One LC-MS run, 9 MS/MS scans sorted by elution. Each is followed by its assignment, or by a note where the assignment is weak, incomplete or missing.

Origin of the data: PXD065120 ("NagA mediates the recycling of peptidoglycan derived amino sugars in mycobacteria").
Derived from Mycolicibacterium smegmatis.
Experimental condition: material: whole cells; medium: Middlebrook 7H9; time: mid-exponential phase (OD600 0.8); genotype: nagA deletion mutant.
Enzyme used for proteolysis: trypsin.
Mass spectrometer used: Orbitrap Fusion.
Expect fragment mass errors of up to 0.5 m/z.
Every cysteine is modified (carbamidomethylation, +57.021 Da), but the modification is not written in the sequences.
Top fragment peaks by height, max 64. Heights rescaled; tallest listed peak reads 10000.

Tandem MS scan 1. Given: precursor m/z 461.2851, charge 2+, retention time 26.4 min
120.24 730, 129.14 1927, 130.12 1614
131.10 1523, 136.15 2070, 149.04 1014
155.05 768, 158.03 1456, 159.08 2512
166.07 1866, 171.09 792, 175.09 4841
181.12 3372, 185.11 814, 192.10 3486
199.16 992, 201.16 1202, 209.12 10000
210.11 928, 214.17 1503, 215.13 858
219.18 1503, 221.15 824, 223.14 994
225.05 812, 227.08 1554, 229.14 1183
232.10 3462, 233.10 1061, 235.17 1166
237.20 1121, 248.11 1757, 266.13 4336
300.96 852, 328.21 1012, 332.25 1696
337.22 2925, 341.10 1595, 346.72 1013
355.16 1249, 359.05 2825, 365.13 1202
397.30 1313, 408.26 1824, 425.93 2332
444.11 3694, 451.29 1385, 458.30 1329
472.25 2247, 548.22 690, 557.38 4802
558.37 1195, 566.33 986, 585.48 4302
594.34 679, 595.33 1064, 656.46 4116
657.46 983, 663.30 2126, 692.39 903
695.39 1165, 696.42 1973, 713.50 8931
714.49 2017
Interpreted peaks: 175.09: y1, 458.30: y4, 557.38: y5, 656.46: y6, 397.30: y7^2, 129.14: b2, 266.13: b3, 365.13: b4, 328.21: y3-NH3, 248.11: b3-H2O, 558.37: y5 M+1, 657.46: y6 M+1
ID: GAHVVIAVR
Posterior probability: 0.40
Not ruled out: GAHVVLAVR, probability 0.40; AHQILLAR, probability 0.10

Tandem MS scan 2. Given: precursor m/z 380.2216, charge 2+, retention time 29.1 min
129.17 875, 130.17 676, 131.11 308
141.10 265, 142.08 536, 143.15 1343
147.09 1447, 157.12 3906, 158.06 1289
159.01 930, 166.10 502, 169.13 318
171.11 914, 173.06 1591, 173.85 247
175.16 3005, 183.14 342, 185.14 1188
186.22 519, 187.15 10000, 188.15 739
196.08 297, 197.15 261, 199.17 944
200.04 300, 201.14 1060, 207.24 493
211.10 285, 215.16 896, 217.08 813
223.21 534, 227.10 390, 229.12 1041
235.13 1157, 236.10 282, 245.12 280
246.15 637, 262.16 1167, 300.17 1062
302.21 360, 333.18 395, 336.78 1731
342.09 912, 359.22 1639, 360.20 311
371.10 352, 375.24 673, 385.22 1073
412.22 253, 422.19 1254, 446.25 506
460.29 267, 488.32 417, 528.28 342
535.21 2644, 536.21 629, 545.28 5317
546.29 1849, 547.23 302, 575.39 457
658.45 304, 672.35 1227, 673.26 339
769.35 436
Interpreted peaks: 175.16: y1, 246.15: y2, 359.22: y3, 488.32: y4, 545.28: y5, 658.45: y6, 215.16: b2, 157.12: y1-H2O, 229.12: y2-NH3, 528.28: y5-NH3, 187.15: a2, 360.20: y3 M+1, 546.29: y5 M+1
ID: TLGELAR
Posterior probability: 0.95
Molecular formula: C32H58N10O11 | Mass error: -0.0 ppm

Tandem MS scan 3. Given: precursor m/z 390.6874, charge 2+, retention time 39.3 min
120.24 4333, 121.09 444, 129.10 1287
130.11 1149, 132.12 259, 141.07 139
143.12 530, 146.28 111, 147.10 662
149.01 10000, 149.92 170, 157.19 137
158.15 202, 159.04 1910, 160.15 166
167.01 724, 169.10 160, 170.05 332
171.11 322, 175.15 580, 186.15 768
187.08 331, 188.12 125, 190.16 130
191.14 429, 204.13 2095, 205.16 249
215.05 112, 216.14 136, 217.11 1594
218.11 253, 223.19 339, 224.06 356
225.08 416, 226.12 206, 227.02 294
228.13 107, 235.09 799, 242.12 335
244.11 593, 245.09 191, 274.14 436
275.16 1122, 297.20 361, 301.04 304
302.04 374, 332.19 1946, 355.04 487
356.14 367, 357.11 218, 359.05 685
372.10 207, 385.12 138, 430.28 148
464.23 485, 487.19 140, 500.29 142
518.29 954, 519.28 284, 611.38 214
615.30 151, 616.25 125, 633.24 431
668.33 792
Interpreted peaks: 147.10: y1, 204.13: y2, 275.16: y3, 332.19: y4, 518.29: y5, 633.24: y6, 129.10: y1-H2O, 186.15: y2-H2O, 235.09: a2, 159.04: W immonium, 519.28: y5 M+1
ID: FDWGAGK
Posterior probability: 0.98
Molecular formula: C37H49N9O10 | Mass error: +0.0 ppm

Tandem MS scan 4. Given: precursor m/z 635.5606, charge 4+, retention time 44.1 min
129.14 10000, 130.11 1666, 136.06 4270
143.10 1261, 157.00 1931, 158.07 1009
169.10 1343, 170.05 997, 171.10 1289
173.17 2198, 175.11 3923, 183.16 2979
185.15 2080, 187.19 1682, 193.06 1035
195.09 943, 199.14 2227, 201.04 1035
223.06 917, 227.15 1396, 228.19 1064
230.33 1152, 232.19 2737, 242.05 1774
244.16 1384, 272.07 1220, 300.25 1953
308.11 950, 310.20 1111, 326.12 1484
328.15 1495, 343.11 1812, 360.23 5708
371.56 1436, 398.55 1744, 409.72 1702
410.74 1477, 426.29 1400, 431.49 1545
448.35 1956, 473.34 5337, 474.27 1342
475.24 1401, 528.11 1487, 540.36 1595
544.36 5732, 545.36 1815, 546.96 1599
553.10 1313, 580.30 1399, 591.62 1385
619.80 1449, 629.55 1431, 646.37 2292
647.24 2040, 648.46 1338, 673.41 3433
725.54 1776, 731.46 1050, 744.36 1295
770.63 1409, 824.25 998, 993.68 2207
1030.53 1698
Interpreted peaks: none made
ID: unknown

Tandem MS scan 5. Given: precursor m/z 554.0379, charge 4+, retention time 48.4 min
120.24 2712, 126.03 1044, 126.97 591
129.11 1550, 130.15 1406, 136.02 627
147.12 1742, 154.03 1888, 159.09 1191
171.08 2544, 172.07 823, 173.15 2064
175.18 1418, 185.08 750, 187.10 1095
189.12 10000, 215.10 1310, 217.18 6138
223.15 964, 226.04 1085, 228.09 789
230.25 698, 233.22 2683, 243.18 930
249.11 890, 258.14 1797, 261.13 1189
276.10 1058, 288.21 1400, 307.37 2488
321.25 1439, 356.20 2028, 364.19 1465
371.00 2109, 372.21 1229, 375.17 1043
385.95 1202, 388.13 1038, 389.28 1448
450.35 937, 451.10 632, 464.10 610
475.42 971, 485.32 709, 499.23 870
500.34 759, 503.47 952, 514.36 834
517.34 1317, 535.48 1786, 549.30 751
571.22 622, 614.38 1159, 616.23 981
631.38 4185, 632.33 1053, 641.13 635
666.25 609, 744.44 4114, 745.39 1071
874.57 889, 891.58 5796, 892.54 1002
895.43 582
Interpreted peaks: none made
ID: no confident match

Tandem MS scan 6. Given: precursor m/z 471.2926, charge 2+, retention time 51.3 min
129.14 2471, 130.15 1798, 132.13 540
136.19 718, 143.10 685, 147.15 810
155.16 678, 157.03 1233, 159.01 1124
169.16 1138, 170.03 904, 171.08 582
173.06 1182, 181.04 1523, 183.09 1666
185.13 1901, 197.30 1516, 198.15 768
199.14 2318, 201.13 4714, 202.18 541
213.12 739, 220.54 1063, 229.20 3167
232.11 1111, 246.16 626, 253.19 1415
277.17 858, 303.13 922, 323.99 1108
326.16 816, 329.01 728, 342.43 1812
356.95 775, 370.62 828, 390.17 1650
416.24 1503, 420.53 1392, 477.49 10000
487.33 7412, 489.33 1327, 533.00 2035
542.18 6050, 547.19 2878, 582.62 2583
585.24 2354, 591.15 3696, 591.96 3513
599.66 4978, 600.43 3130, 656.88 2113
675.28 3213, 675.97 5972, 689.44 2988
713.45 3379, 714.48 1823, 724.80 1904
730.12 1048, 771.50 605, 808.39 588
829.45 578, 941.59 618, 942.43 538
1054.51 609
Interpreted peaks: 303.13: y2, 416.24: y3, 487.33: y4, 600.43: y5, 713.45: y6, 229.20: b2, 201.13: a2, 714.48: y6 M+1
ID: EVLIALQR
Posterior probability: 0.70

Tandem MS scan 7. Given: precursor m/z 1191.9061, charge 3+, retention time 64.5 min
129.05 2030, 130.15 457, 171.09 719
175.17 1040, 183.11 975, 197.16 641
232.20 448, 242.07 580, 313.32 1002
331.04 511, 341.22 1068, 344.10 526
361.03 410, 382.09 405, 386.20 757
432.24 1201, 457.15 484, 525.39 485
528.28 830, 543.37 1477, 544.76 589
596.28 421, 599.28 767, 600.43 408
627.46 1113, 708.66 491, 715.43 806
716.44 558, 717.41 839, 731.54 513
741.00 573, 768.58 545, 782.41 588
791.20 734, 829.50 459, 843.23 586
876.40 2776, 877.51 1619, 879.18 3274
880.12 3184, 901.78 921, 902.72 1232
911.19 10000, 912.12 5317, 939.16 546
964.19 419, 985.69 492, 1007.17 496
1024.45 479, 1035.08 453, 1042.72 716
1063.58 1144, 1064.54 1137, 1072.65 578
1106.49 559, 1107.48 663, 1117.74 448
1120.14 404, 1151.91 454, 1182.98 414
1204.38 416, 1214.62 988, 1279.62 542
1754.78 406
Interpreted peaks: none made
ID: no confident match

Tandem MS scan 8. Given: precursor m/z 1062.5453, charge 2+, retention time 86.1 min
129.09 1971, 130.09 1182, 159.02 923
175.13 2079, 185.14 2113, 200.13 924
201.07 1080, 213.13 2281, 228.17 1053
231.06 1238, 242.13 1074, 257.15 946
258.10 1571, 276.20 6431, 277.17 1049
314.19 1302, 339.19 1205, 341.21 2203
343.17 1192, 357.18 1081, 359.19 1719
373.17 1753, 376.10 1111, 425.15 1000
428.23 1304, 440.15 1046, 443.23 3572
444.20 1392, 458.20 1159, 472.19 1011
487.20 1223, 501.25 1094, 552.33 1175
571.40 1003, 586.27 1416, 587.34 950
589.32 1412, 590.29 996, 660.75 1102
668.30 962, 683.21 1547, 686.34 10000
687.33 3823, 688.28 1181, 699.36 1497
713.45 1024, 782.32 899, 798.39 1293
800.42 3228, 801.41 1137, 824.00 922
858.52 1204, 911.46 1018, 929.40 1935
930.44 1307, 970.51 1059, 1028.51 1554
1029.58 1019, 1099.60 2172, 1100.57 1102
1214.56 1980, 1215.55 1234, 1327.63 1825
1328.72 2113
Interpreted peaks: 175.13: y1, 359.19: y3, 858.52: y8, 929.40: y9, 1328.72: y12, 341.21: b3, 440.15: b4, 228.17: y2-H2O, 911.46: y9-H2O, 159.02: W immonium, 930.44: y9 M+1
ID: QPDVVDAAGWRAIDAAEIAR
Posterior probability: 0.60

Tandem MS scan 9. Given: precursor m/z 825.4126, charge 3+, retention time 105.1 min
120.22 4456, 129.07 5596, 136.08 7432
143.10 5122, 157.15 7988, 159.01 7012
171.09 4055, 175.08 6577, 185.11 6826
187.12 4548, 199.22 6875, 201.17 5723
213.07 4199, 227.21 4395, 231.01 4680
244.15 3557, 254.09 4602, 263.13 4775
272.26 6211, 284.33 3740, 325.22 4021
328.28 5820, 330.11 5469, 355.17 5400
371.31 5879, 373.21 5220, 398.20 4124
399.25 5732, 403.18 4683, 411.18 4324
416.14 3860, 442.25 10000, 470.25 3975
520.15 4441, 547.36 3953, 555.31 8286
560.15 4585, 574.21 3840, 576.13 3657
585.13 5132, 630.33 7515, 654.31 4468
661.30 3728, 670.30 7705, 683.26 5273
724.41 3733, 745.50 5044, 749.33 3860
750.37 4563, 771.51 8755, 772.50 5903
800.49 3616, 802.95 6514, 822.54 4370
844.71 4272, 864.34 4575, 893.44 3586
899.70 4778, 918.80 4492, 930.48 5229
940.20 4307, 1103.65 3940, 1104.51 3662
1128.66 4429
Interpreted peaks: 175.08: y1, 371.31: y3, 442.25: y4, 555.31: y5, 771.51: y7, 1103.65: y10, 185.11: b2, 157.15: a2, 244.15: a3, 670.30: b7 or y6
ID: ALSAPETAAVMDDVANFTDIAPVR
Posterior probability: 0.90
Molecular formula: C107H172N28O37S | Mass error: +0.0 ppm